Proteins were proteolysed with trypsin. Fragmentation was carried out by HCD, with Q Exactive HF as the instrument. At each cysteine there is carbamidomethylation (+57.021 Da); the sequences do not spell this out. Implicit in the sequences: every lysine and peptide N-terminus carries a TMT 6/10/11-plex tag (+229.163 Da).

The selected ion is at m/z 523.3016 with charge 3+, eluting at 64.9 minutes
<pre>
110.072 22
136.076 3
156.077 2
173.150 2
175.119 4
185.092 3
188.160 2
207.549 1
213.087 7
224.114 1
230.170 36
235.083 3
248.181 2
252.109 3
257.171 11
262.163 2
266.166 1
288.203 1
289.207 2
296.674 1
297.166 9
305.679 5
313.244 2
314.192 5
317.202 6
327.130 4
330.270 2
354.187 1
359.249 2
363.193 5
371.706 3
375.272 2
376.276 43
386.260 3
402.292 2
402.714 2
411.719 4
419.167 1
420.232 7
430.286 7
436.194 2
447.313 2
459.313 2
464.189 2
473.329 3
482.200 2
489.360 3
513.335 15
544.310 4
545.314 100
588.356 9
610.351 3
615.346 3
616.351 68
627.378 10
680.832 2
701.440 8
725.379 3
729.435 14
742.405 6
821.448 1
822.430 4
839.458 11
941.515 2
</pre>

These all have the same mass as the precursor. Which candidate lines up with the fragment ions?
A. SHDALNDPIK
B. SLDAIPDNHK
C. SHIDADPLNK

B, sequence SLDAIPDNHK. Totals of matched b and y ions: 4 for A, 15 for B and 2 for C.

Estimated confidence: almost certain
Ions assigned: imm. H 110.072, internal PD-CO 185.092, internal PD 213.087, internal NH-CO 224.114, intact tag 230.170, internal NH 252.109, y2²⁺ 257.171, a1 289.207, y3-NH3²⁺ 305.679, y3²⁺ 314.192, b1 317.202, internal PDN 327.130, y1-NH3 359.249, y4-NH3²⁺ 363.193, y4²⁺ 371.706, y1 376.276, a2 402.292, y5-NH3²⁺ 411.719, y5²⁺ 420.232, b2 430.286, internal PDNH 464.189, y2 513.335, b3 545.314, a4 588.356, y3-NH3 610.351, b4 616.351, y3 627.378, a5 701.440, y4-NH3 725.379, b5 729.435, y4 742.405, y5-H2O 821.448, y5-NH3 822.430, y5 839.458, b7 941.515